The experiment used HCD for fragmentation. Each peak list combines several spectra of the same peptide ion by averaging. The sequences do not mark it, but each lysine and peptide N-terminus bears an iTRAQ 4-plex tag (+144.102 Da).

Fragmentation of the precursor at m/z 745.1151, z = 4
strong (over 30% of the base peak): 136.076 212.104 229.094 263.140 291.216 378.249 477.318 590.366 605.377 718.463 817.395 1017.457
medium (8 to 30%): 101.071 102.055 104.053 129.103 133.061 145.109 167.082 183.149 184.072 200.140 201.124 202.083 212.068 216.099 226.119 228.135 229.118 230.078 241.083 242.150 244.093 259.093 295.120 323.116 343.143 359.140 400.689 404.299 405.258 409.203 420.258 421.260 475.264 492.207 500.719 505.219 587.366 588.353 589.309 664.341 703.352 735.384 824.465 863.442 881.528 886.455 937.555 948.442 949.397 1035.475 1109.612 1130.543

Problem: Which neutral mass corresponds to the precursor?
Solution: The neutral mass is 2976.431 Da, from (m/z − 1.00728) × 4.

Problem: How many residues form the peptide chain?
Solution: 23 residues.

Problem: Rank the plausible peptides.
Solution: TTQNNNMSIPNMTNYNNYLQVSK
Match confidence: 99%

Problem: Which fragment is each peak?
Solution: imm(Q) at 101.071, imm(M) at 104.053, imm(Y) at 136.076, whole tag at 145.109, QV-CO internal at 200.140, SI internal at 201.124, PN internal at 212.104, TN internal at 216.099, QV internal at 228.135, NN internal at 229.094, LQ internal at 242.150, y1 at 291.216, NNN internal at 343.143, y2 at 378.249, b3 at 475.264, y3 at 477.318, y4-H2O at 587.366, y4-NH3 at 588.353, b4 at 589.309, y4 at 605.377, b5 at 703.352, y5 at 718.463, y11-H2O^2 at 735.384, b6 at 817.395, y6 at 881.528, b7 at 948.442, b8-H2O at 1017.457, b8 at 1035.475, y8 at 1109.612, b9-H2O at 1130.543